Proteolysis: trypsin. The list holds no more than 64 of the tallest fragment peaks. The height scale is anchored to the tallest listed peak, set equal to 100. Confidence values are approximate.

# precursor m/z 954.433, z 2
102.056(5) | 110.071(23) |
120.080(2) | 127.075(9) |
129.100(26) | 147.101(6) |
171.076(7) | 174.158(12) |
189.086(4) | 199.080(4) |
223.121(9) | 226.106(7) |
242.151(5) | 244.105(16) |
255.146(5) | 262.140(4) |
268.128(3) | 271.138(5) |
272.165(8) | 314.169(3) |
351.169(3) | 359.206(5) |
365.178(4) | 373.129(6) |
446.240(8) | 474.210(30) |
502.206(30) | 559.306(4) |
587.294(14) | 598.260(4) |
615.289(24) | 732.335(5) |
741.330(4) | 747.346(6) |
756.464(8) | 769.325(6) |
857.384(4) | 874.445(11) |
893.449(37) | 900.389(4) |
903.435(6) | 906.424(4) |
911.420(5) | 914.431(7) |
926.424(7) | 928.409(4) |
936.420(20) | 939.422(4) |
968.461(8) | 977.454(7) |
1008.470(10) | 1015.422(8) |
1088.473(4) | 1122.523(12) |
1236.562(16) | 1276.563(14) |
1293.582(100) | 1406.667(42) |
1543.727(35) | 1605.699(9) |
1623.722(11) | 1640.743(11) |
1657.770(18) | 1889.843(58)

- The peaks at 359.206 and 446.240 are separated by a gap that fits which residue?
  The residue mass of serine (S) is 87.032, which matches the gap of 87.034.

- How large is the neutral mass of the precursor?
  First m/z − 1.00728, then × 2: 1906.851 Da.

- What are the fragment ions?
  y3 +SPR = 359.21 | y4 +S = 446.24 | y8 = 893.45 | y9 +D = 1008.47 | y10 +N = 1122.52 | y11 +N = 1236.56 | y12 +G = 1293.58 | y13 +L = 1406.67 | y14 +H = 1543.73 | y15 +N = 1657.77 | b4 = 502.21 | b5 +L = 615.29 | b8 +GNN = 900.39 | b9 +D = 1015.42 | y2-NH3 = 255.15 | y12-NH3 = 1276.56 | y15-NH3 = 1640.74 | b5-NH3 = 598.26 | b7-NH3 = 769.33 | a4 = 474.21 | a5 = 587.29 | immonium H = 110.07

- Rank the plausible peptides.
  1. SYNHLGNNDGYNLSSPR, probability 0.99